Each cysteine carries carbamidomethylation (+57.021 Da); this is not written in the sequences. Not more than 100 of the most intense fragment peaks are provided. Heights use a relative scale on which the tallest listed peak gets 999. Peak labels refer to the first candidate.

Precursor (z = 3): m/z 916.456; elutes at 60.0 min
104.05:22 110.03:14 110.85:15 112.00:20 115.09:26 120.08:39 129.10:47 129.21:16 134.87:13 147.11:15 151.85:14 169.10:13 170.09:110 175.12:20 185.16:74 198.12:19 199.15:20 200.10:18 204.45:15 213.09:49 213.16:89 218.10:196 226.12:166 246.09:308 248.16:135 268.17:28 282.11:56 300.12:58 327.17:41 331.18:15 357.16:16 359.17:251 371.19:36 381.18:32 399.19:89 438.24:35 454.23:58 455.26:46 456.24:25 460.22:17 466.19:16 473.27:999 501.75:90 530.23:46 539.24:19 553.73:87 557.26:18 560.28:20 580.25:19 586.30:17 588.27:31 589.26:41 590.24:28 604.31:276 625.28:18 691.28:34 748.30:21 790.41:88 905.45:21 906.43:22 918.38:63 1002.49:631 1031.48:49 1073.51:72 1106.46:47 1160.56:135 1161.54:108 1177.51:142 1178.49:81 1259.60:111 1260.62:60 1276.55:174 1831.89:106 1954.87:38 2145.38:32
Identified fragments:
104.05 → imm(M)
129.10 → y1-H2O
147.11 → y1
169.10 → int(AP)
185.16 → int(VL-CO)
198.12 → int(PQ-CO)
199.15 → int(VV)
200.10 → int(AQ)
213.09 → int(PD)
213.16 → int(VL)
218.10 → a2
226.12 → int(PQ)
246.09 → b2
248.16 → y2
282.11 → int(PDS-H2O)
300.12 → int(PDS)
327.17 → int(PQT)
331.18 → a3
357.16 → int(MPQ)
359.17 → b3
399.19 → int(PDSV)
455.26 → y4-H2O
456.24 → y4-NH3
460.22 → b4
473.27 → y4
501.75 → y9++
530.23 → int(PDSVM)
586.30 → y5-H2O
588.27 → b6
604.31 → y5
790.41 → y7
905.45 → y8
1002.49 → y9
1106.46 → b11
1160.56 → y11
1177.51 → b12
1276.55 → b13
ID: NMITGAAQM(+15.99)DGAVLVVSAPDSVMPQTK (confidence 99%)
Theoretical neutral mass: 2746.3340 Da; Backbone bonds with an ion: 15 of 26; Observed mass: 2746.346 Da

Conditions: For digestion, trypsin was used. Tandem mass spectra were obtained on Q Exactive.